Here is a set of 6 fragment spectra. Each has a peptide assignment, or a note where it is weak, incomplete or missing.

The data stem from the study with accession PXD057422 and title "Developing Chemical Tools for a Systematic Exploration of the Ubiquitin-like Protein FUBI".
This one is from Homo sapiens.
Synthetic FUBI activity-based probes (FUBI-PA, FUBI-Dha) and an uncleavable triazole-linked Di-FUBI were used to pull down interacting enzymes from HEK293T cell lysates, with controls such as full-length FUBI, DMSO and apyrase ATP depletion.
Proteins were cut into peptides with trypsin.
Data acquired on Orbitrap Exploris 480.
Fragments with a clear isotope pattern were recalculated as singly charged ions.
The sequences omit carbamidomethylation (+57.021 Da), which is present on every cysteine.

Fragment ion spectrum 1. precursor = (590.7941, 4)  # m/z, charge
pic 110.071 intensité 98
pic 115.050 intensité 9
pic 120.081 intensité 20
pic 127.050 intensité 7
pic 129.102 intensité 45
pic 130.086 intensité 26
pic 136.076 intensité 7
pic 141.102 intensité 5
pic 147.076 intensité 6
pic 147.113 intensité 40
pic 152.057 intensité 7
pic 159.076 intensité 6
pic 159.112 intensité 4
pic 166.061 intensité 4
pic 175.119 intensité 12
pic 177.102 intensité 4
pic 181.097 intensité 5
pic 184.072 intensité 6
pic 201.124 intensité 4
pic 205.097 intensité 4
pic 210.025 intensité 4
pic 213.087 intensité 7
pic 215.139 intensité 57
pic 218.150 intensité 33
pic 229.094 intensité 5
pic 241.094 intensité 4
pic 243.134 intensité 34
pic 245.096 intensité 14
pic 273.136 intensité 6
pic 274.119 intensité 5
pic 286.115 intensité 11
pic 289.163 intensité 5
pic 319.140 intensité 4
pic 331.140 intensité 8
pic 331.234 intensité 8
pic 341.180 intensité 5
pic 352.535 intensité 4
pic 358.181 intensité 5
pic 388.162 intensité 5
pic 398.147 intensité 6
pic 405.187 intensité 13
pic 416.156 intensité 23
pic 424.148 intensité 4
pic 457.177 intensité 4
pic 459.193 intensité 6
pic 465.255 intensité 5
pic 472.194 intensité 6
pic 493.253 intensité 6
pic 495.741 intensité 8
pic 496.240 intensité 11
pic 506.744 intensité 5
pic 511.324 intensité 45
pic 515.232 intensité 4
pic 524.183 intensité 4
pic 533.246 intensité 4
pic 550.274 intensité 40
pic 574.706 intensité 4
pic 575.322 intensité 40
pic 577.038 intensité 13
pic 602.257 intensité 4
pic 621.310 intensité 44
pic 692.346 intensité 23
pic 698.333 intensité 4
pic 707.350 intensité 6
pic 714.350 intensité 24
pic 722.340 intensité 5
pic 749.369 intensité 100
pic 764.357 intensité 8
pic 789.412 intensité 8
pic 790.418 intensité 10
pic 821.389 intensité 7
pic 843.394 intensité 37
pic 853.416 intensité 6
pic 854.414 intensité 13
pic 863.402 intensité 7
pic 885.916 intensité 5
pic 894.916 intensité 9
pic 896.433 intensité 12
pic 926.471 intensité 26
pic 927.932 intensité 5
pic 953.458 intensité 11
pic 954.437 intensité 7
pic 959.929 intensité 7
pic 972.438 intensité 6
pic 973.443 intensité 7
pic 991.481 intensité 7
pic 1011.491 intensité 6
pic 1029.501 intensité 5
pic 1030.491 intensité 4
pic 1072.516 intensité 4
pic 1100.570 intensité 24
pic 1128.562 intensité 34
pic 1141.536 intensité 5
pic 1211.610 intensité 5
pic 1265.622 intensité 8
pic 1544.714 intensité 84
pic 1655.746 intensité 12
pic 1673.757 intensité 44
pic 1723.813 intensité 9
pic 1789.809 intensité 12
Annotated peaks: y1+ = 147.11; y2+ = 218.15; y3+ = 331.23; y5+ = 575.32; y7+ = 853.42; y8++ = 495.74; b2+ = 243.13; y1-H2O+ = 129.10; y1-NH3+ = 130.09; y2-NH3+ = 201.12; y5-CH4SO+ = 511.32; y7-CH4SO+ = 789.41; y8-CH4SO+ = 926.47; y8-NH3+ = 973.44; y9-NH3+ = 1072.52; a2+ = 215.14; int. PM[Oxidation]I = 358.18; int. HYD = 416.16; imm H = 110.07; imm Y = 136.08
First choice: IETGVRQGDEVSVHYDPM[Oxidation]IAK, outside chance

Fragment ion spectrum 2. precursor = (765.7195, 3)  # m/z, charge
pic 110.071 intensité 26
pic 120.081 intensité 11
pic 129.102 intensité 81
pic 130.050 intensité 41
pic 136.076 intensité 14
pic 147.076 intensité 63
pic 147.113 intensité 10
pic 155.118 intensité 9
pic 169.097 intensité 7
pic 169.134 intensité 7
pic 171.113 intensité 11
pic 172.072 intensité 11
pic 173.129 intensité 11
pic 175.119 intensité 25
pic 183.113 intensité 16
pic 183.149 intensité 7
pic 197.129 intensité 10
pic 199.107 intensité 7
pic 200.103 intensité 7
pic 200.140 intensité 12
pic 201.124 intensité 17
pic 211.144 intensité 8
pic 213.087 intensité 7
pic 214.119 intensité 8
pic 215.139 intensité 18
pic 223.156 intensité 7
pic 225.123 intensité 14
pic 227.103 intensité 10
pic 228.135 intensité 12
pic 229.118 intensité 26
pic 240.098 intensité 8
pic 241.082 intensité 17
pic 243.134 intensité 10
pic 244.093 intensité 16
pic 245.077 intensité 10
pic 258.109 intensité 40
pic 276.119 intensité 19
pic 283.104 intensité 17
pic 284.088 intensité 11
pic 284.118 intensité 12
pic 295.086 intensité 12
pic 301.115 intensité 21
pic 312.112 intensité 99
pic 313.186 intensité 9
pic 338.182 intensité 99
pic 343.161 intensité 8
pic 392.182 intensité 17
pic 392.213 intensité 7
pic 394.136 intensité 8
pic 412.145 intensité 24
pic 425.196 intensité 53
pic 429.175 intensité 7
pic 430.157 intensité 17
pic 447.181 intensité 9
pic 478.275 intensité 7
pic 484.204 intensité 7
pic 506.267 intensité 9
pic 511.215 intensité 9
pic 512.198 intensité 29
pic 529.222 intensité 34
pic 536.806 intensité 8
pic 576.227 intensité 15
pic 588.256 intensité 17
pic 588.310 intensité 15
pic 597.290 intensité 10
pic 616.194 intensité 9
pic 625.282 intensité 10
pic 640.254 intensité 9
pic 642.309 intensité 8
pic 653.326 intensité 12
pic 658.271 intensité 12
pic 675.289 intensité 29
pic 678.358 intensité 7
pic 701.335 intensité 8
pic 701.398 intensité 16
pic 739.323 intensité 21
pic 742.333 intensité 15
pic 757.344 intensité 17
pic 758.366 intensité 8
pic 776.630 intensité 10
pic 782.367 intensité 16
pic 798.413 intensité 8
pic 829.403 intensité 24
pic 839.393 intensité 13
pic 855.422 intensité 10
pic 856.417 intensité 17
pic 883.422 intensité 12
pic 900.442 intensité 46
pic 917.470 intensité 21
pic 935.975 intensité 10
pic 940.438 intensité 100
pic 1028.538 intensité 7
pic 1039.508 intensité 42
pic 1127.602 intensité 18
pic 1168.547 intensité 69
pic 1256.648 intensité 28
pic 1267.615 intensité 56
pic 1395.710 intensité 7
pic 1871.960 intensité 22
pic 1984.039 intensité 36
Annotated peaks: y1+ = 175.12; y2+ = 338.18; y5+ = 653.33; y6+ = 782.37; y7+ = 883.42; y8+ = 940.44; y9+ = 1039.51; y10+ = 1168.55; y11+ = 1267.62; y12+ = 1395.71; y17++ = 935.98; y18+ = 1984.04; b2+ = 312.11; b3+ = 425.20; b4+ = 588.26; b6+ = 758.37; b7+ = 829.40; b8+ = 900.44; b9+ = 1028.54; b10+ = 1127.60; b11+ = 1256.65; b12++ = 678.36; a2+ = 284.12; int. LG = 171.11; int. VT-CO = 173.13; int. VT-H2O = 183.11; int. GAA = 200.10; int. AK = 200.14; int. VT = 201.12; int. VE = 229.12; int. LGAA = 313.19; imm H = 110.07; imm Y = 136.08
First choice: [Carbamyl]-MHLYLGAAKVEVGTEVTDYR, probable
Intensity explained: 48% | Backbone bonds with an ion: 15 of 19

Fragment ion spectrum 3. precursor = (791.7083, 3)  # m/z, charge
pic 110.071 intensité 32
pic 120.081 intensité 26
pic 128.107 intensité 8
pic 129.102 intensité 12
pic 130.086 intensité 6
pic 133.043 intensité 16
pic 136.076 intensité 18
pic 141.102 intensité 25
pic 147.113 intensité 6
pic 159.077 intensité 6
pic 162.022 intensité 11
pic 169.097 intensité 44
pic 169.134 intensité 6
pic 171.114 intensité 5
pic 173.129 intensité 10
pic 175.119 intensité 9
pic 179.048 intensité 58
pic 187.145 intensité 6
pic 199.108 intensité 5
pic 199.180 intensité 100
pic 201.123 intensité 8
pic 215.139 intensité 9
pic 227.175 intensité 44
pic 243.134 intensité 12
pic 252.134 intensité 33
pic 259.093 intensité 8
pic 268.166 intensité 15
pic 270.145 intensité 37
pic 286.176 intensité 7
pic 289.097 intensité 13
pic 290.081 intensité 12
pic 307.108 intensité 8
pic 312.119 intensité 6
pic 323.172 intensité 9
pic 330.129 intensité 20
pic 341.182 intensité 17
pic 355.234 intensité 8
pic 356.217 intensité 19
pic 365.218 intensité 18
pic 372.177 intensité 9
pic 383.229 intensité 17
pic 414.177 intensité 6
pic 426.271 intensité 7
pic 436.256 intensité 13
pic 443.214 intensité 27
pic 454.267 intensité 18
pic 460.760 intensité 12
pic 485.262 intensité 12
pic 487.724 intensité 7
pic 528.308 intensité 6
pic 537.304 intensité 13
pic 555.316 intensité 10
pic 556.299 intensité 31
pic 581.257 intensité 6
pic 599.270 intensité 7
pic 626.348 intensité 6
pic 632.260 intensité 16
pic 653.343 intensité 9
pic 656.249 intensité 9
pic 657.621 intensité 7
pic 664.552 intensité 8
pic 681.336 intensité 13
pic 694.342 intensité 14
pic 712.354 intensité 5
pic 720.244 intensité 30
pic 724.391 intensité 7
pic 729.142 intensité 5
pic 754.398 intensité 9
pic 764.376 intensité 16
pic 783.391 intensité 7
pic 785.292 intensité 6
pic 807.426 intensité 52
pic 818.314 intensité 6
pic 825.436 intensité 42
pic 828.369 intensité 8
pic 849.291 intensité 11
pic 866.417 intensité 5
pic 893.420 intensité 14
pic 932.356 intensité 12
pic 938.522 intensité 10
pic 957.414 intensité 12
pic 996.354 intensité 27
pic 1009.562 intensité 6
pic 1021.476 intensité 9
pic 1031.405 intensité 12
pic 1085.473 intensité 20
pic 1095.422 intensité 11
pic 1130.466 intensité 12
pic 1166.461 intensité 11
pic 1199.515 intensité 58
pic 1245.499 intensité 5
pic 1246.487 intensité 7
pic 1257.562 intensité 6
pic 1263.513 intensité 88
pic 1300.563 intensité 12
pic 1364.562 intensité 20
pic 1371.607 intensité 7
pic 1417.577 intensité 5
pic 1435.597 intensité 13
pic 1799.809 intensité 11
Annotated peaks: y1+ = 179.05; y2+ = 307.11; y5+ = 720.24; y6+ = 849.29; y7+ = 996.35; y8+ = 1095.42; y9+ = 1166.46; y10+ = 1263.51; y10++ = 632.26; y11+ = 1364.56; y12+ = 1435.60; b2+ = 227.18; b3+ = 356.22; b4+ = 485.26; b5+ = 556.30; b6+ = 653.34; b7+ = 724.39; b8+ = 825.44; b9+ = 938.52; b10+ = 1009.56; y2-H2O+ = 289.10; y2-NH3+ = 290.08; y5-CH4SO+ = 656.25; y6-CH4SO+ = 785.29; y7-CH4SO+ = 932.36; y10-CH4SO+ = 1199.52; y10-H2O+ = 1245.50; y10-NH3+ = 1246.49; y11-CH4SO+ = 1300.56; y12-CH4SO+ = 1371.61; y12-H2O+ = 1417.58; y16-H2O+ = 1799.81; b8-H2O+ = 807.43; a2+ = 199.18; int. AP-CO = 141.10; int. AP = 169.10; int. AV = 171.11; int. TI-CO = 187.15; int. TP = 199.11; int. TI = 215.14; int. IE = 243.13; int. PAT-H2O = 252.13; int. EE = 259.09; int. PAV = 268.17; int. PAT = 270.15; int. ATI = 286.18; int. EEA-H2O = 312.12; int. EEA = 330.13; int. APAT = 341.18; int. IEE = 372.18; int. PATI = 383.23; int. FEH = 414.18; int. IEEA = 443.21; int. PATIA = 454.27; int. PATIAT = 555.32; int. PAVFEH = 681.34; imm H = 110.07; imm F = 120.08; imm C(cam) = 133.04
First choice: IIEEAPATIATPAVFEHM[Oxidation]EQC, secure
Intensity explained: 76% | Backbone bonds with an ion: 17 of 20 | Specificity: one end was not made by the enzyme

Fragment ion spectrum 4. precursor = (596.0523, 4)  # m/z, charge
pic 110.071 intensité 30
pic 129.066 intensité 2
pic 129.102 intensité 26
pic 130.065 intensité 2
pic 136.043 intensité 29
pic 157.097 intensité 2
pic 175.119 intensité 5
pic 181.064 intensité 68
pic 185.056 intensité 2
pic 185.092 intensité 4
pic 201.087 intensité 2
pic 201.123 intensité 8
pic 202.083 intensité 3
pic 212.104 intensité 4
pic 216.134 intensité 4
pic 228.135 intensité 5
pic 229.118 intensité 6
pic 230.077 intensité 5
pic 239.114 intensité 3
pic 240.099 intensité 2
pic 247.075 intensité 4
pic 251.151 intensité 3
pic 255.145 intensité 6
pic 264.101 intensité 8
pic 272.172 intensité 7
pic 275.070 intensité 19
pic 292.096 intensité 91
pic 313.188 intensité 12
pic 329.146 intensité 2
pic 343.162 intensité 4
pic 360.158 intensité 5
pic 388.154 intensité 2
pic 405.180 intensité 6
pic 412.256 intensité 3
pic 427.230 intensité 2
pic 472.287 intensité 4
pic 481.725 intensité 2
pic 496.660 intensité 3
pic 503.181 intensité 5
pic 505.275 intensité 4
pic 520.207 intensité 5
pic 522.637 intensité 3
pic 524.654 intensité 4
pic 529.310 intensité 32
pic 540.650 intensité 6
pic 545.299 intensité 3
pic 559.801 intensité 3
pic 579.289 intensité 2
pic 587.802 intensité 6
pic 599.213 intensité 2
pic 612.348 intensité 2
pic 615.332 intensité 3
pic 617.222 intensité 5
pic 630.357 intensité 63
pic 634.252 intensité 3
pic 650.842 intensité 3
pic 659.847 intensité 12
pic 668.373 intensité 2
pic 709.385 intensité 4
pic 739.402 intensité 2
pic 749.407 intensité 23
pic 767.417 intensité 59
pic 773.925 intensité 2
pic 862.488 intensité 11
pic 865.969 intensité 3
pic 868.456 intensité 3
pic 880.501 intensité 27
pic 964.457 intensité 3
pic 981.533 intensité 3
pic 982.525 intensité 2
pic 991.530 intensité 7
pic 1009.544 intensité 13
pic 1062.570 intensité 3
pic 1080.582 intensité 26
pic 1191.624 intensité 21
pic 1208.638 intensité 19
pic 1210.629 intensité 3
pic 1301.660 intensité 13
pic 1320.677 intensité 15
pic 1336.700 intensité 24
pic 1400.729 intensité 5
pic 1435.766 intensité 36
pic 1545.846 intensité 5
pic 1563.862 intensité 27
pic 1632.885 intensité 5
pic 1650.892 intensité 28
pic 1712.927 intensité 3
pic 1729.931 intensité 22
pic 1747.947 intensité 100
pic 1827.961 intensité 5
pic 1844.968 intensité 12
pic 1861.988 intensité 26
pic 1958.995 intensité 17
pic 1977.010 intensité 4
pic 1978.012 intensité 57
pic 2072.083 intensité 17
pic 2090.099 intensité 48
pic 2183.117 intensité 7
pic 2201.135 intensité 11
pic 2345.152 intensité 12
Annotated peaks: y1+ = 175.12; y2+ = 272.17; y4+ = 472.29; y5+ = 529.31; y6+ = 630.36; y7+ = 767.42; y8+ = 880.50; y9+ = 1009.54; y9++ = 505.28; y10+ = 1080.58; y11+ = 1208.64; y12+ = 1336.70; y13+ = 1435.77; y14+ = 1563.86; y15+ = 1650.89; y16+ = 1747.95; y17+ = 1861.99; y18+ = 1977.01; y19+ = 2090.10; b2+ = 292.10; b3+ = 405.18; b4+ = 520.21; b5+ = 634.25; y2-NH3+ = 255.15; y4-NH3++ = 228.14; y6-H2O+ = 612.35; y7-H2O+ = 749.41; y8-H2O+ = 862.49; y9-H2O+ = 991.53; y10-H2O+ = 1062.57; y12-H2O++ = 659.85; y13-H2O++ = 709.39; y14-H2O+ = 1545.85; y14-NH3++ = 773.93; y15-H2O+ = 1632.89; y16-H2O+ = 1729.93; y16-NH3++ = 865.97; y17-NH3+ = 1844.97; y18-H2O+ = 1959.00; y19-H2O+ = 2072.08; y20-NH3+ = 2201.14; b2-NH3+ = 275.07; b3-NH3+ = 388.15; b4-NH3+ = 503.18; b5-NH3+ = 617.22; a1+ = 136.04; a2+ = 264.10; int. PS-CO = 157.10; int. PS = 185.09; int. AE = 201.09; int. SL = 201.12; int. DN-CO = 202.08; int. NP = 212.10; int. SK = 216.13; int. LD = 229.12; int. DN = 230.08; int. HT = 239.11; int. LH = 251.15; int. PSK = 313.19; int. QAE = 329.15; int. LDN = 343.16; int. PSKV = 412.26; int. NPSK = 427.23; int. PSKVQQ = 668.37; imm H = 110.07
First choice: M[Dioxidation]QLDNPSKVQQAELHTGSLPR, probable
Intensity explained: 76% | Backbone bonds with an ion: 18 of 20

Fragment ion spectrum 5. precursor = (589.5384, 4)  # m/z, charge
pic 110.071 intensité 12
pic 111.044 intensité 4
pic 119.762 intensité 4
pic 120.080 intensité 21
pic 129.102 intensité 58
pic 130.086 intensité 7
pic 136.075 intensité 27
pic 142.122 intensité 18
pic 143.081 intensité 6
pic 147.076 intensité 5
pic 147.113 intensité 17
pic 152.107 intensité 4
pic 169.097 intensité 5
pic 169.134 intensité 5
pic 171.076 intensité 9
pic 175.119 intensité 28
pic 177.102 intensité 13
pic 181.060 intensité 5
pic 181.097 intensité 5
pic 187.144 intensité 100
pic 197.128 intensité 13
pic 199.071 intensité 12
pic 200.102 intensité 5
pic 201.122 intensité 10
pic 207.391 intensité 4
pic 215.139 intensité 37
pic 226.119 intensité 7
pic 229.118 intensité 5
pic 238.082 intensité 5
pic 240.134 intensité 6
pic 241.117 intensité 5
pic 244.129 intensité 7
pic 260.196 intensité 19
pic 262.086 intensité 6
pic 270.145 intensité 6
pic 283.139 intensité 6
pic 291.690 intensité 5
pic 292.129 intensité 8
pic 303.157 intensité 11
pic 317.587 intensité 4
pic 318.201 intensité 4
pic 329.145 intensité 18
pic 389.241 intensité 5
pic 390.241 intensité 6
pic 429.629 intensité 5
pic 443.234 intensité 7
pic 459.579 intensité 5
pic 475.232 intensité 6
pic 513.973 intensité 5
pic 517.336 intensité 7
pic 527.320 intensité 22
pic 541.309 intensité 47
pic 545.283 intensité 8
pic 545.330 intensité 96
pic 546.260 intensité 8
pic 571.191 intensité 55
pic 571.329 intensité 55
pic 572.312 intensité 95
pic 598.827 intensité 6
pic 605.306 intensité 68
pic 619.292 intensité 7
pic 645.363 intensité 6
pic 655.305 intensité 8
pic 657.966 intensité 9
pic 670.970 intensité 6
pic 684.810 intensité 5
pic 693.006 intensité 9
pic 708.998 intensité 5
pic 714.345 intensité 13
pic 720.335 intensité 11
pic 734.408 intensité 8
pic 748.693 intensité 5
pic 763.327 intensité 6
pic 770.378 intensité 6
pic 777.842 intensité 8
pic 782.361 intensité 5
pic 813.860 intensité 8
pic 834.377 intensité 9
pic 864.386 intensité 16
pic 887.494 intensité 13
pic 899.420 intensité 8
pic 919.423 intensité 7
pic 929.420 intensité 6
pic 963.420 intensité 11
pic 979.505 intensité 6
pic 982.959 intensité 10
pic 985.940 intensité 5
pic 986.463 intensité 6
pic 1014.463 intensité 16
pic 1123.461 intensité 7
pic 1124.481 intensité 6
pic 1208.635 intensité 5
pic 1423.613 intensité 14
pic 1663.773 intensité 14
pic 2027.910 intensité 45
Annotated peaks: y1+ = 175.12; y5+ = 605.31; y5++ = 303.16; y6+ = 720.34; y7+ = 834.38; y8+ = 963.42; y9++ = 546.26; y13++ = 813.86; y14++ = 864.39; y15+++ = 619.29; y16++ = 985.94; y17+ = 2027.91; y17++ = 1014.46; y18+++ = 714.35; b2+ = 215.14; y5-CH4SO+ = 541.31; y7-CH4SO+ = 770.38; y8-CH4SO+ = 899.42; y14-CH4SO+ = 1663.77; y15-H2O++ = 919.42; b2-H2O+ = 197.13; a2+ = 187.14; imm F = 120.08
First choice: ITIGN[Deamidated]KTCVFEKENDPSVM[Oxidation]R, favoured; or ITIGN[Deamidated]KTCVFEKENDP[Oxidation]SVMR, outside chance
The peaks do not settle the modification site.

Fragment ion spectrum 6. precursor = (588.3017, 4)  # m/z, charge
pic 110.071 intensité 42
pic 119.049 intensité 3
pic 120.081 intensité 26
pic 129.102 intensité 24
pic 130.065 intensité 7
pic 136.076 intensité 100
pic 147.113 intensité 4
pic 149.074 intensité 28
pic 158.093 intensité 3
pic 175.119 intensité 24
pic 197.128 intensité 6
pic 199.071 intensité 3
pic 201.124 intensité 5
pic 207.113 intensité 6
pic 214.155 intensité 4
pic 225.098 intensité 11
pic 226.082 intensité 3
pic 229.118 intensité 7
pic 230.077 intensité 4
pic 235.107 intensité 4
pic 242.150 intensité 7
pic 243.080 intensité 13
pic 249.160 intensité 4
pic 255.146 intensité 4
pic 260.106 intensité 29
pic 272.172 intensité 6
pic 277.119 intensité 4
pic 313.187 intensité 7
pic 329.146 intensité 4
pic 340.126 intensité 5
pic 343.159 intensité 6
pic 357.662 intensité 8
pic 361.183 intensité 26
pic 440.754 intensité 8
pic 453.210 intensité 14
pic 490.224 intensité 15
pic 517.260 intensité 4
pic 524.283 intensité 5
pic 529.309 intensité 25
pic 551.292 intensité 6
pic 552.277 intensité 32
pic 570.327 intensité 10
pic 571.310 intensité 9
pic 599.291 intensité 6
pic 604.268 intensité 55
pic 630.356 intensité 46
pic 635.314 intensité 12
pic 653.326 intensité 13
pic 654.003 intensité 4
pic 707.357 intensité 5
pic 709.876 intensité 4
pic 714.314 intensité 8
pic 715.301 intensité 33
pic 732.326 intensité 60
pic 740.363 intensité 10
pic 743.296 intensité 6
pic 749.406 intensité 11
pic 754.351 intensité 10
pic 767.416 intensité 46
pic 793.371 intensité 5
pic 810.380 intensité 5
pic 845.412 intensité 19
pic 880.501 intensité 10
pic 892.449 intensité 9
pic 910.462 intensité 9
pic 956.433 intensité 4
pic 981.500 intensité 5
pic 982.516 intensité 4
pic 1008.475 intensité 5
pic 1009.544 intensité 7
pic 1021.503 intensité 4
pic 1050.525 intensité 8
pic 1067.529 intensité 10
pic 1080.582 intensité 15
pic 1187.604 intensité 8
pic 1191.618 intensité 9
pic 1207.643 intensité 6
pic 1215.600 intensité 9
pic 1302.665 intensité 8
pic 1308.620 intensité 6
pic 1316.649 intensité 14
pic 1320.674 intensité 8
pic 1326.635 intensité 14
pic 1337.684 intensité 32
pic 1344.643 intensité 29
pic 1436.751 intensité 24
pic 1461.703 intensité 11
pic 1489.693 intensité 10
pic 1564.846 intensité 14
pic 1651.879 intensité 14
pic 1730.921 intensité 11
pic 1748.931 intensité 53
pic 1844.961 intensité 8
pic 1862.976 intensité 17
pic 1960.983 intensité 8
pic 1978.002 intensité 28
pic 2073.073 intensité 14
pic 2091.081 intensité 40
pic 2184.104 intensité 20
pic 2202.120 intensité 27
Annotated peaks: y1+ = 175.12; y2+ = 272.17; y5+ = 529.31; y6+ = 630.36; y7+ = 767.42; y8+ = 880.50; y8++ = 440.75; y9+ = 1009.54; y10+ = 1080.58; y12+ = 1337.68; y13+ = 1436.75; y14+ = 1564.85; y15+ = 1651.88; y15+++ = 551.29; y16+ = 1748.93; y17+ = 1862.98; y18+ = 1978.00; y19+ = 2091.08; b2+ = 260.11; y1-NH3+ = 158.09; y2-NH3+ = 255.15; y7-H2O+ = 749.41; y11-NH3+ = 1191.62; y13-H2O++ = 709.88; y16-H2O+ = 1730.92; y17-H2O+ = 1844.96; y18-NH3+ = 1960.98; y19-H2O+ = 2073.07; y20-NH3+ = 2202.12; b2-NH3+ = 243.08; int. SL = 201.12; int. QL-CO = 214.16; int. LD = 229.12; int. DN = 230.08; int. QL = 242.15; int. PSK = 313.19; int. Q[Deamidated]QA = 329.15; int. LDN = 343.16; imm H = 110.07
First choice: MQLDNPSKVQ[Deamidated]QAELHTGSLPR, uncertain; or MQLDNPSKVQQ[Deamidated]AELHTGSLPR, uncertain
The peaks do not settle the modification site.